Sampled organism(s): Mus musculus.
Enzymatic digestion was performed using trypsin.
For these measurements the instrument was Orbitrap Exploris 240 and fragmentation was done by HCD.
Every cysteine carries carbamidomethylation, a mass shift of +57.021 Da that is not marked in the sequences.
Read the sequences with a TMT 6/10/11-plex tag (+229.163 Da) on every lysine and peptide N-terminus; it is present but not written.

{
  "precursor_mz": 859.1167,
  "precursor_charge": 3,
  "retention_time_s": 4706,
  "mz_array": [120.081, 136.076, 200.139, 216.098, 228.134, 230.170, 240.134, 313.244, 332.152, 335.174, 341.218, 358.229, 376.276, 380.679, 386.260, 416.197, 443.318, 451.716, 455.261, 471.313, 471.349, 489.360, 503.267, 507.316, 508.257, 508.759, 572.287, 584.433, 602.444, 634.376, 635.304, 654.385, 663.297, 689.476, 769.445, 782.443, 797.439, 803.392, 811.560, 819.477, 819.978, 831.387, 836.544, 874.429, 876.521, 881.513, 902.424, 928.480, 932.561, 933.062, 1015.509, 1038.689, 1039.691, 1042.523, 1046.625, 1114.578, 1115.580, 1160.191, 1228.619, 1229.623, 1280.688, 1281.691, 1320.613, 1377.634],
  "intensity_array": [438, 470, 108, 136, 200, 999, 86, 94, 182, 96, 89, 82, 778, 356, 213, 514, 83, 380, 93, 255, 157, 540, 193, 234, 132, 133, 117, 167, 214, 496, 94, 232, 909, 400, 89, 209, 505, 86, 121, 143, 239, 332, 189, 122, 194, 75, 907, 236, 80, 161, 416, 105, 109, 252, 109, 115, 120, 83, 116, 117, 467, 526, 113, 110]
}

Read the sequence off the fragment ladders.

With m/z 859.1167 and charge 3+, the precursor has a neutral mass of 2574.328 Da.

The y ions, taken from the C-terminus, build up from water plus a proton (19.018):
y1 376.276: +357.258 = K(+229.16)
y2 489.360: +113.084 = L/I
y3 602.444: +113.084 = L/I
y4 689.476: +87.032 = S
y5 836.544: +147.068 = F
Interval from the last y ion to the full peptide (MH+): 1738.79 = residues left unassigned

The b ladder begins at 1.007 (a proton) and is read from the N-terminus:
b? 358.229: +357.222 = a gap that could be Q, or A + G, after taking off the terminal +229.16
b? 471.313: +113.084 = L/I
b? 634.376: +163.063 = Y
b? 797.439: +163.063 = Y
b? 928.480: +131.041 = M
b? 1042.523: +114.043 = N
b? 1320.613: +278.090 = a gap that could be D + Y, or F + M, or M + M(+15.99)
b? 1377.634: +57.021 = G

From b 1377.634, y 836.544 and the neutral mass: 362.16 = residues left unassigned

These singly charged ions give only part of the sequence: [357.222 Da]LYYMN[278.090 Da]G[362.16 Da]FSLLK. Leu and Ile weigh the same, so both are written L.

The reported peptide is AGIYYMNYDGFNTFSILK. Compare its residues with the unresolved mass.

(+229.16)-AG accounts for the 357.222 gap (calc. 357.222).
YD accounts for the 278.090 gap (calc. 278.090).
FNT accounts for the 362.16 gap (calc. 362.159).
Its calculated mass is 2574.323 Da, and the precursor gives 2574.328.

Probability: 99%
Explained peaks:
* 376.276 = y1
* 489.360 = y2
* 602.444 = y3
* 689.476 = y4
* 836.544 = y5
* 358.229 = b2
* 471.313 = b3
* 634.376 = b4
* 797.439 = b5
* 928.480 = b6
* 1042.523 = b7
* 1320.613 = b9
* 1377.634 = b10
* 471.349 = y2-H2O
* 584.433 = y3-H2O
* 443.318 = a3
* 769.445 = a5
* 120.081 = immonium F
* 136.076 = immonium Y
* 230.170 = cleaved tag
Likely interfering peptide: SGECPAALVGGINLLLKPNTSVQFMK [z=4] - b3 503.267, y2 507.316, y3 654.385, b4 663.297, y4 782.443, b6 831.387, y5 881.513, b7 902.424, b8 1015.509, b9 1114.578, b11 1228.619, y9 1280.688